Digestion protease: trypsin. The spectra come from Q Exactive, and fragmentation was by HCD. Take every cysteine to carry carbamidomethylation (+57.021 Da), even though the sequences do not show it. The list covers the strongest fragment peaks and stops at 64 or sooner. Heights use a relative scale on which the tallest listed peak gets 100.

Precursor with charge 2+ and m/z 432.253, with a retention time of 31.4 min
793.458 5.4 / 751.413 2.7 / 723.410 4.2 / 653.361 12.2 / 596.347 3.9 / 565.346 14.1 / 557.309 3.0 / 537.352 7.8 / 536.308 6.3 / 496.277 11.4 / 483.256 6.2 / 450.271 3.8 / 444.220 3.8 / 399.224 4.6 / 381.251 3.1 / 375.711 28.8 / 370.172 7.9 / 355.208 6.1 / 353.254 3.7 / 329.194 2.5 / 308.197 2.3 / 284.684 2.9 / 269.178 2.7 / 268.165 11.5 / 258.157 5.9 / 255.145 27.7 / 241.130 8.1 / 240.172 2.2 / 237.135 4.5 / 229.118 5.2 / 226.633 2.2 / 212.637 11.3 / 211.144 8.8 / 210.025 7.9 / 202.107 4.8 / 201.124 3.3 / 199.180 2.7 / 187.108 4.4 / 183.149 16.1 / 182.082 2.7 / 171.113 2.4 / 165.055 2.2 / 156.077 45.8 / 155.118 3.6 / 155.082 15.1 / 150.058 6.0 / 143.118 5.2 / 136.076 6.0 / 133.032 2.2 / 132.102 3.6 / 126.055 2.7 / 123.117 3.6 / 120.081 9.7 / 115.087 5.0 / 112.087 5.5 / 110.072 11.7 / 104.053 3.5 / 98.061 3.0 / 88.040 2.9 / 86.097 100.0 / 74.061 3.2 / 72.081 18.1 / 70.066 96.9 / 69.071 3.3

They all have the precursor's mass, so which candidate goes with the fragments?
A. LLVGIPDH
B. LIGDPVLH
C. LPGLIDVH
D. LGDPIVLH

C fits best. Tally of matched b and y ions: 2 for A, 4 for B, 9 for C and 4 for D.

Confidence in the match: 99%
Ions assigned:
| m/z | ion |
|---|---|
| 70.066 | imm(P) |
| 72.081 | imm(V) |
| 86.097 | imm(L/I) |
| 88.040 | imm(D) |
| 110.072 | imm(H) |
| 143.118 | GL-28 internal |
| 155.082 | PG internal |
| 156.077 | y1 |
| 171.113 | GL internal |
| 183.149 | a2 |
| 201.124 | ID-28 internal |
| 211.144 | b2 |
| 229.118 | ID internal |
| 237.135 | y2-18 |
| 240.172 | a3 |
| 255.145 | y2 |
| 268.165 | b3 |
| 353.254 | a4 |
| 370.172 | y3 |
| 375.711 | y7^2+ |
| 381.251 | b4 |
| 399.224 | GLID internal |
| 483.256 | y4 |
| 496.277 | PGLID internal |
| 653.361 | y6 |